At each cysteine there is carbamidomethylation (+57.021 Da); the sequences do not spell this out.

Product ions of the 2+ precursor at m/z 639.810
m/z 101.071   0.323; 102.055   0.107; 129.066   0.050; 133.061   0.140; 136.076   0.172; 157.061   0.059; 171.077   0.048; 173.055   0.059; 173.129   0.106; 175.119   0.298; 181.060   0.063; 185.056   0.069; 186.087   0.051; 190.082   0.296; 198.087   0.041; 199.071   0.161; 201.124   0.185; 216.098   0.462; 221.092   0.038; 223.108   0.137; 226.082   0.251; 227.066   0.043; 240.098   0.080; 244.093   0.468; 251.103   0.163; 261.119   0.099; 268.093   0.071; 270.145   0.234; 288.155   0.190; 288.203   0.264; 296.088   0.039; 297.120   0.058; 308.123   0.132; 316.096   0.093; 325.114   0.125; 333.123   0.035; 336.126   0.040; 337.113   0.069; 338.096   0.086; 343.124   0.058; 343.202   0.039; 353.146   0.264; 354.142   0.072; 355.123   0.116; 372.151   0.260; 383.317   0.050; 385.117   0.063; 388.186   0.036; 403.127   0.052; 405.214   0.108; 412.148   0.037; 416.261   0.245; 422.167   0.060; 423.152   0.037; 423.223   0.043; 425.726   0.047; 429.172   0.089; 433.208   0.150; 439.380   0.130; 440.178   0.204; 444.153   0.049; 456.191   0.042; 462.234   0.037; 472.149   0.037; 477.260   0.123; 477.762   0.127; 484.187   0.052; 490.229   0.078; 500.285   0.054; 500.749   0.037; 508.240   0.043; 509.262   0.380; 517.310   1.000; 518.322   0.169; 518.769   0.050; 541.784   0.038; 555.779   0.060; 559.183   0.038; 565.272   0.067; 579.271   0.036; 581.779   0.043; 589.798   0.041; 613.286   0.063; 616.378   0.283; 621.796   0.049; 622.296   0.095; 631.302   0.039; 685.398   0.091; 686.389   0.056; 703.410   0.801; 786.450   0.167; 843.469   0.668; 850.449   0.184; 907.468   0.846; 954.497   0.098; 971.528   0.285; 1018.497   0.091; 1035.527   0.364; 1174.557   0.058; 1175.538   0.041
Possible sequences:
- NEQGM[+15.9949]SVTQLR (0.99)
Modifications: oxidation on M5
Elemental formula: C50H87N17O20S
Intensity explained: 64%
Bond coverage: 9 of 10
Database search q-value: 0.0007
From protein: Alkyl hydroperoxide reductase AhpD (ahpD, A0AAW9CYW3)
Residues: 144-154
Taxon: Burkholderia thailandensis
Residues whose order the peaks leave open: N1-E2
Peaks accounted for: 101.071 immonium Q, 102.055 immonium E, 173.129 VT-CO internal, 175.119 y1, 186.087 QG internal, 201.124 VT internal, 216.098 a2, 226.082 b2-H2O, 227.066 b2-NH3, 244.093 b2, 270.145 SVT-H2O internal, 288.155 SVT internal, 288.203 y2, 333.123 QGM[+15.9949] internal, 343.202 y6-H2O++, 354.142 b3-H2O, 355.123 b3-NH3, 372.151 b3, 412.148 b4-NH3, 416.261 y3, 425.726 y7++, 429.172 b4, 500.285 y4-NH3, 509.262 y9-H2O++, 517.310 y4, 559.183 b5-NH3, 616.378 y5, 631.302 p-NH3++, 685.398 y6-H2O, 686.389 y6-NH3, 703.410 y6, 786.450 y7-CH4SO, 843.469 y8-CH4SO, 850.449 y7, 907.468 y8, 971.528 y9-CH4SO, 1018.497 y9-NH3, 1035.527 y9

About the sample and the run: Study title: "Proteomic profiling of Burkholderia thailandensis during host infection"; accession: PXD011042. Species listed for the study: Homo sapiens and Burkholderia thailandensis. Experimental condition: extract: total lysate (input); fraction: gel band 9. Protease: trypsin. Analysis was carried out on Q Exactive.